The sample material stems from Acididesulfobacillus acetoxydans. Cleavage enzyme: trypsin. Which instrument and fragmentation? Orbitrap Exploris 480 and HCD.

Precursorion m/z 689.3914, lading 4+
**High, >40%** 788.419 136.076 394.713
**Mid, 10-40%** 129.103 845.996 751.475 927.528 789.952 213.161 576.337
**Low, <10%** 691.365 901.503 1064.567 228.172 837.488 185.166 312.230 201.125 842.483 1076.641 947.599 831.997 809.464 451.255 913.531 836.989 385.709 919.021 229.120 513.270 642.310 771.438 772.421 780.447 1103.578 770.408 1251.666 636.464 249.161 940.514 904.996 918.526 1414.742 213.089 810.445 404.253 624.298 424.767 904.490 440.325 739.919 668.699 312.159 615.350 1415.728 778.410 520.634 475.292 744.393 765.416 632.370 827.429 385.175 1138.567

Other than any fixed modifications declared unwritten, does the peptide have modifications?
Nope.

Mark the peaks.
129.103 y1-H2O
136.076 immonium Y
185.166 a2
201.125 int(VE-CO)
213.089 int(DP)
213.161 b2
228.172 int(VK)
229.120 int(VE)
312.159 int(PVD)
312.230 b3
385.175 int(PDTA)
385.709 y7-H2O++
394.713 y7++
404.253 y3
424.767 b8++
440.325 b4
451.255 y8++
475.292 y4
513.270 int(PDTAK)
576.337 y5
642.310 int(PDTAKE)
668.699 y18+++
691.365 y6
751.475 b7
770.408 y7-H2O
780.447 b15-H2O++
788.419 y7
836.989 b16-H2O++
837.488 b16-NH3++
845.996 b16++
901.503 y8
918.526 b17-H2O++
919.021 b17-NH3++
927.528 b17++
947.599 b9
1064.567 y9
1076.641 b10

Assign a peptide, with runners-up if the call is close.
VLVKPVDPVEKTQSGIYLPDTAKEK (99%)

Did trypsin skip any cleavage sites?
Missed cleavage count: 2; located after K11 and K23.